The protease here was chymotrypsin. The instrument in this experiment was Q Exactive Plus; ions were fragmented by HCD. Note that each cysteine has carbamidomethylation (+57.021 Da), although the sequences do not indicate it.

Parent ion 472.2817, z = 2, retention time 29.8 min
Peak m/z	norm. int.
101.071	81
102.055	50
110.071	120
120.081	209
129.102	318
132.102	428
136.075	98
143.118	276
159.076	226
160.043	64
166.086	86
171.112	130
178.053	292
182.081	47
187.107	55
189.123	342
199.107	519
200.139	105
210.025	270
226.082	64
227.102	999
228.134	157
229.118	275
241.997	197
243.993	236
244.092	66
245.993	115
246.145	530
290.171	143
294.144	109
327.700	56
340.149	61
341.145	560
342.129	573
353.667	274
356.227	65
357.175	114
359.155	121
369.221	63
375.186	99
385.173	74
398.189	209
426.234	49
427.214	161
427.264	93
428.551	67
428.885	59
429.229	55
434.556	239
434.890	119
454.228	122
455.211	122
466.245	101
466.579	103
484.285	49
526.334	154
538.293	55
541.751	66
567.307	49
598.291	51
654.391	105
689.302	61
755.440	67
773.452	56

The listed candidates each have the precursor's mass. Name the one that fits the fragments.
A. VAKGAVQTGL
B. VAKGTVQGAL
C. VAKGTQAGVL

Answer: A
Matching the b and y ions to the spectrum gives 11 for A, 4 for B and 4 for C.

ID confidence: very high
Peaks accounted for: 101.071 -> Imm-Q, 132.102 -> y1, 143.118 -> a2, 171.112 -> b2, 189.123 -> y2, 290.171 -> y3, 327.700 -> b7++, 356.227 -> b4, 369.221 -> b8-H2O++, 427.264 -> b5, 526.334 -> b6, 654.391 -> b7, 755.440 -> b8, 773.452 -> y8